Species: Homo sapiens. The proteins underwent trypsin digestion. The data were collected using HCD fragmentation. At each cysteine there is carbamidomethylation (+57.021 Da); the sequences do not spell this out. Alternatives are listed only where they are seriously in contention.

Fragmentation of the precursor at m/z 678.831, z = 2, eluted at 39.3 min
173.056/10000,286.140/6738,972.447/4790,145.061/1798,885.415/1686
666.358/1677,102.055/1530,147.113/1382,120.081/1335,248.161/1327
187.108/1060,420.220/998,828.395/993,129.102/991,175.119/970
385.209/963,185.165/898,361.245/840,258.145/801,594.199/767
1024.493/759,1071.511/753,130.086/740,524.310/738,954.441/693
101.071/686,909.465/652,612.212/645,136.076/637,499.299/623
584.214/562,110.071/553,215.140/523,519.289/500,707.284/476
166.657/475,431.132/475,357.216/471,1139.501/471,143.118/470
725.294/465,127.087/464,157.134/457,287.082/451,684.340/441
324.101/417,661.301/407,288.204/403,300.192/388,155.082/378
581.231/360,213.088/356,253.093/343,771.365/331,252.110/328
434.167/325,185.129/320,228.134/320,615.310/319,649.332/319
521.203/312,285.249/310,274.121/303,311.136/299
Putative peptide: (+43.01)-ELVSGGSCYITK
How sure: 99%
Modifications: carbamylation on the N-terminus
Calculated mass: 1355.6391 Da
Matched intensity: 66%
From protein: Titin (TTN, Q8WZ42)
Location: 5172-5183
Organism: Homo sapiens
Residues the ladder does not order: none
Annotation:
102.055	immonium E
129.102	y1-H2O+
130.086	y1-NH3+
136.076	immonium Y
145.061	a1+
147.113	y1+
173.056	b1+
187.108	int. VS
215.140	int. IT
248.161	y2+
258.145	a2+
286.140	b2+
300.192	int. LVS
324.101	int. CY
357.216	a3+
361.245	y3+
385.209	b3+
524.310	y4+
684.340	y5+
771.365	y6+
828.395	y7+
885.415	y8+
954.441	y9-H2O+
972.447	y9+
1071.511	y10+